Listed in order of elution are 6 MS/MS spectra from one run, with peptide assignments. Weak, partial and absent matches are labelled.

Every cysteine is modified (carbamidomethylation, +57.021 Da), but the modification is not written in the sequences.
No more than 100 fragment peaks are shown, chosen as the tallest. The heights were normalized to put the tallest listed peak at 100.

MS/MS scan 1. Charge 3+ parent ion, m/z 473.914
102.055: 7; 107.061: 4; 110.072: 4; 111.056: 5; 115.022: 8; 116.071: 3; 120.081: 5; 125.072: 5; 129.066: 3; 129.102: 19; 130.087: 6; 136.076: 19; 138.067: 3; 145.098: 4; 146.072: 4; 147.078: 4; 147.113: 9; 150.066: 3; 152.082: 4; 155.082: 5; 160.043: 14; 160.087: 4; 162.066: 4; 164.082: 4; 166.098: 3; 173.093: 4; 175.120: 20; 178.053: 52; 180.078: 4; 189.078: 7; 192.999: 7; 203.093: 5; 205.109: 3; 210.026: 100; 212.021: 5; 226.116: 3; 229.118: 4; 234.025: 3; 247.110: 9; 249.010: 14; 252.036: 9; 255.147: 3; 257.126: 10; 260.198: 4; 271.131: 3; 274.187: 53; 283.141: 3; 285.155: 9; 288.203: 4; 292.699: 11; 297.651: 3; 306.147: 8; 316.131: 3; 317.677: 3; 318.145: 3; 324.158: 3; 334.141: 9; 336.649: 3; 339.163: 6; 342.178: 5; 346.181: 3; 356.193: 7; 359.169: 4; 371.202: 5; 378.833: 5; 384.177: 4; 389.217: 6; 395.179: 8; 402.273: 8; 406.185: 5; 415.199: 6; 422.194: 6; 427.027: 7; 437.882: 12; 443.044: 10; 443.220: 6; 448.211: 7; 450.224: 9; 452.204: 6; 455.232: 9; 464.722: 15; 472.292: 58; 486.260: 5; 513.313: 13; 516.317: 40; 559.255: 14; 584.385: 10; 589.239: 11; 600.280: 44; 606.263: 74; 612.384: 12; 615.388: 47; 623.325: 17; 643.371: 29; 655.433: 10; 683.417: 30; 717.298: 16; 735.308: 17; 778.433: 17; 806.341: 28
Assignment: ATLRAVAEGCDVR selected as M+2 - near certain
Calculated mass: 1416.7143 Da
Interpreted peaks:
- 102.055: immonium E
- 145.098: a2+
- 155.082: b2-H2O+
- 173.093: b2+
- 175.120: y1+
- 274.187: y2+
- 371.202: y3-H2O+
- 389.217: y3+
- 513.313: b5+
- 584.385: a6+
- 589.239: y5-NH3+
- 606.263: y5+
- 612.384: b6+
- 623.325: y11++
- 683.417: b7+
- 717.298: y6-H2O+
- 735.308: y6+
- 806.341: y7+

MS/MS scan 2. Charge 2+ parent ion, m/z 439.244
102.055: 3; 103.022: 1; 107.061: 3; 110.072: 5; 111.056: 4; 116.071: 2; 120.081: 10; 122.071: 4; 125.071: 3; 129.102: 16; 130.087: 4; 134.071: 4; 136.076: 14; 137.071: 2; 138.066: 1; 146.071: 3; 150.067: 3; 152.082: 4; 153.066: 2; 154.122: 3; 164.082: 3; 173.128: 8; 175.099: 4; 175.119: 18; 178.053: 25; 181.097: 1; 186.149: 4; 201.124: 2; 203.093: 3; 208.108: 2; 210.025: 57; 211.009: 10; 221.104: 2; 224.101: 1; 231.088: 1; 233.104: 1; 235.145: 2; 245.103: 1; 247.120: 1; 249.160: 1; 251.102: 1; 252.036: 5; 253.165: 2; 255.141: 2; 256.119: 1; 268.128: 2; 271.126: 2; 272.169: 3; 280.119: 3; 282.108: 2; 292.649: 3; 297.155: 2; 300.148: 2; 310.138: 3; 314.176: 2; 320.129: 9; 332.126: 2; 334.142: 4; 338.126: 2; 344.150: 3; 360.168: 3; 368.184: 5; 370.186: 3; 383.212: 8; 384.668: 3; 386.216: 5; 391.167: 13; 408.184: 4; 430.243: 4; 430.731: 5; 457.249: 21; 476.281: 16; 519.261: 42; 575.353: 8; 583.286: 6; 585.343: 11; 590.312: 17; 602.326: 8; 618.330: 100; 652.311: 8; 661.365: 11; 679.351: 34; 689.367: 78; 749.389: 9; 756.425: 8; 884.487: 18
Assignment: KAVGM(diox)VAIG - likely
Interpreted peaks:
- 320.129: VGM(diox) internal
- 334.142: M(diox)VA internal
- 391.167: AVGM(diox) internal
- 430.243: precursor-H2O++
- 430.731: precursor-NH3++
- 519.261: b5+
- 618.330: b6+
- 689.367: b7+
- 749.389: y8+

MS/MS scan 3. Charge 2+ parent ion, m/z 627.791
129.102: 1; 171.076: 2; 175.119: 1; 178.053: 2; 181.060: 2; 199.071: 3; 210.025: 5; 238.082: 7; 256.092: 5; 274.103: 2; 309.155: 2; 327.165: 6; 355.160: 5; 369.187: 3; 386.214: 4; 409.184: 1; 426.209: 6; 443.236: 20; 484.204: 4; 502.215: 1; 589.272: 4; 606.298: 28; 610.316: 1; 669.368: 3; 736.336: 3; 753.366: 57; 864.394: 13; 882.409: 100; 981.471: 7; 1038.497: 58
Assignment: (ac)-SSGVEFYGPNR - likely
Interpreted peaks:
- 175.119: y1+
- 199.071: b2-H2O+
- 256.092: b3-H2O+
- 274.103: b3+
- 355.160: b4-H2O+
- 369.187: y3-NH3+
- 386.214: y3+
- 426.209: y4-NH3+
- 443.236: y4+
- 484.204: b5-H2O+
- 502.215: b5+
- 589.272: y5-NH3+
- 606.298: y5+
- 736.336: y6-NH3+
- 753.366: y6+
- 864.394: y7-H2O+
- 882.409: y7+
- 981.471: y8+
- 1038.497: y9+

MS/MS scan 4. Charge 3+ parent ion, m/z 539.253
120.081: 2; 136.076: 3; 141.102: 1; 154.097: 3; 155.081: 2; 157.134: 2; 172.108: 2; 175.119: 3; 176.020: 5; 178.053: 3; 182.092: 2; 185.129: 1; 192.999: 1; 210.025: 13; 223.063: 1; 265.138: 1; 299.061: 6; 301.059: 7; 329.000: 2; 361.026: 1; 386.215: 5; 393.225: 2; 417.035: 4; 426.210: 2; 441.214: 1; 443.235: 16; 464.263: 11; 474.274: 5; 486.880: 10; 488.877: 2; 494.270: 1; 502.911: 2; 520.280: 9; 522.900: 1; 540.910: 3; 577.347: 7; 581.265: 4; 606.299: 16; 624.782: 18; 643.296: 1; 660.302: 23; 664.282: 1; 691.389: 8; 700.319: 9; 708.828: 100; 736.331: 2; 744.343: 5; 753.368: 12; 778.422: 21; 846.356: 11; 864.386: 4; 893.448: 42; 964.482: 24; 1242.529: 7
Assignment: QAPASSGIEFYGPNR plus a sodium ion in place of a proton (+21.982 Da), site not determined - very likely
Interpreted peaks:
- 120.081: immonium F
- 136.076: immonium Y
- 155.081: GP internal
- 172.108: a2+
- 175.119: y1+
- 182.092: b2-H2O+
- 386.215: y3+
- 426.210: y4-NH3+
- 443.235: y4+
- 581.265: y10++
- 606.299: y5+
- 624.782: y11++
- 660.302: y12++
- 700.319: y13-NH3++
- 708.828: y13++
- 736.331: y6-NH3+
- 744.343: y14++
- 753.368: y6+
- 846.356: b9-NH3+

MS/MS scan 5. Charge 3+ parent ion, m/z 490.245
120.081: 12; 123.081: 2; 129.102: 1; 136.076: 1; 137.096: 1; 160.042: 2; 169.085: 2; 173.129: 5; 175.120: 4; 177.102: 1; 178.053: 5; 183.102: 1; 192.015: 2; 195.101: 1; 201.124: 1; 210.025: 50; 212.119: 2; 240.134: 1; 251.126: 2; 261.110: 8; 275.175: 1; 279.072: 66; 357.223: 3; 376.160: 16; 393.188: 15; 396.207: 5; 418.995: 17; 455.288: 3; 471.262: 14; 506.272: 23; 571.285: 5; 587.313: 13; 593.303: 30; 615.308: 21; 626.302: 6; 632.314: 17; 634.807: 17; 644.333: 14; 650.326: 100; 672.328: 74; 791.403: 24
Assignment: TVREEGFGSLW(diox)R - very likely
Calculated mass: 1467.7106 Da
Interpreted peaks:
- 120.081: immonium F
- 173.129: a2+
- 175.120: y1+
- 201.124: b2+
- 357.223: b3+
- 376.160: y2-NH3+
- 393.188: y2+
- 506.272: y3+
- 587.313: a5+
- 593.303: y4+
- 615.308: b5+
- 632.314: y5-H2O+
- 634.807: y10++
- 644.333: a6+
- 650.326: y5+
- 672.328: b6+

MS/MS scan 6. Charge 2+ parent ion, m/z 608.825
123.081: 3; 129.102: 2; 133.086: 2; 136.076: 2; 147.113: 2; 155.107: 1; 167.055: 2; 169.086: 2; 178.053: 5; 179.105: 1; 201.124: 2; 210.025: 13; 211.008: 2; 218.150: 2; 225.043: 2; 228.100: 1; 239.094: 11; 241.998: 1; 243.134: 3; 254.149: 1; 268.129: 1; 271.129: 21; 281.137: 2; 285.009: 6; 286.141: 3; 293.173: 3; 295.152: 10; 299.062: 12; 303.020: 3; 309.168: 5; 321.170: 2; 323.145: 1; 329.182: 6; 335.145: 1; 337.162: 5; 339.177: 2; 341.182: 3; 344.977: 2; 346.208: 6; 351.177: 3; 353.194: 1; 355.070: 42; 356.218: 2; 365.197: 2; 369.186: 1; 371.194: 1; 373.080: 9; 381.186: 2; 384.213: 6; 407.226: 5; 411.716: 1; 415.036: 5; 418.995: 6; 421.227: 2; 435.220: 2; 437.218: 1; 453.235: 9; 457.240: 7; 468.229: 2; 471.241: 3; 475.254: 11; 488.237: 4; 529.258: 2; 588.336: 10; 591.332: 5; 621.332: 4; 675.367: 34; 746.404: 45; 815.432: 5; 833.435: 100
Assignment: (fo)-ELLSASLEQAK - very likely
Calculated mass: 1215.6347 Da
Interpreted peaks:
- 129.102: y1-H2O+
- 147.113: y1+
- 201.124: y2-NH3+
- 218.150: y2+
- 243.134: a2+
- 271.129: b2+
- 329.182: y3-NH3+
- 346.208: y3+
- 356.218: a3+
- 371.194: LEQ internal
- 384.213: b3+
- 453.235: b4-H2O+
- 457.240: y4-H2O+
- 471.241: b4+
- 475.254: y4+
- 588.336: y5+
- 675.367: y6+
- 746.404: y7+
- 815.432: y8-H2O+
- 833.435: y8+

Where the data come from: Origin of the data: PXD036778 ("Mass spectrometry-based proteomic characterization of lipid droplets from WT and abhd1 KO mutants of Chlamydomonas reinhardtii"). Source species: Chlamydomonas reinhardtii. Lipid droplets isolated by sucrose gradient flotation from French-press lysed N-starved cells, detergent and salt washed, trypsin digested, nanoLC-MS/MS on Q Exactive HF, label-free. The sample: material: isolated lipid droplets; treatment: nitrogen starvation; genotype: wild type. Digestion of the proteins employed trypsin. The mass spectrometer was Q Exactive HF.